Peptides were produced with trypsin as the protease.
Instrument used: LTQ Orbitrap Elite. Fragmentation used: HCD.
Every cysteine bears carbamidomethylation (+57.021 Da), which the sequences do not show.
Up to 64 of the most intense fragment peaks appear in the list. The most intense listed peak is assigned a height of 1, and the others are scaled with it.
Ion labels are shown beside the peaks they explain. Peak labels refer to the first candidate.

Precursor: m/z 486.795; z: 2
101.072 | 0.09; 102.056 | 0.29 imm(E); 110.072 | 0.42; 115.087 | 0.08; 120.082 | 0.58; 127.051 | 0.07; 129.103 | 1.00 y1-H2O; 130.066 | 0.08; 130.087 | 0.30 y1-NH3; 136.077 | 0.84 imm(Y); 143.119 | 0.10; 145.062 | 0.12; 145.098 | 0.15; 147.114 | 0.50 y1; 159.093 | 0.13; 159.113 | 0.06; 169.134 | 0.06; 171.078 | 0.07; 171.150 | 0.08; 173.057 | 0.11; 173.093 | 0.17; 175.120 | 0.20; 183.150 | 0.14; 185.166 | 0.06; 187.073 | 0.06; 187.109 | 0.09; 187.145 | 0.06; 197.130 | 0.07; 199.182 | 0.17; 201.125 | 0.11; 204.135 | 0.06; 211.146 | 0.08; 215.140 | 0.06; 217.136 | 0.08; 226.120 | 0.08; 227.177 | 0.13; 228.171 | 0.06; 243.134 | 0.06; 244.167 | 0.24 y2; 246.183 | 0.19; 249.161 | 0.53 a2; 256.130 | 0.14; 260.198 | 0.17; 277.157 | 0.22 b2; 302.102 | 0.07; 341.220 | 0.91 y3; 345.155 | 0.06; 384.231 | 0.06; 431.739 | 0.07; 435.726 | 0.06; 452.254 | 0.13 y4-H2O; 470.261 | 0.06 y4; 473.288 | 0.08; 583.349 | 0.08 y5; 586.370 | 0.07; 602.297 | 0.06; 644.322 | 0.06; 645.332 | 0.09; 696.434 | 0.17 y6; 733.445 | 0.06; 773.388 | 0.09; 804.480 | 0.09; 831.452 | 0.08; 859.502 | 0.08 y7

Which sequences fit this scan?
IYIIEPPK (confidence 99%)

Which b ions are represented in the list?
b2.

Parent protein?
Mitochondrial import inner membrane translocase subunit TIM21 (TIM21, Q59VW7), residues 238 to 245.

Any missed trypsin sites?
No.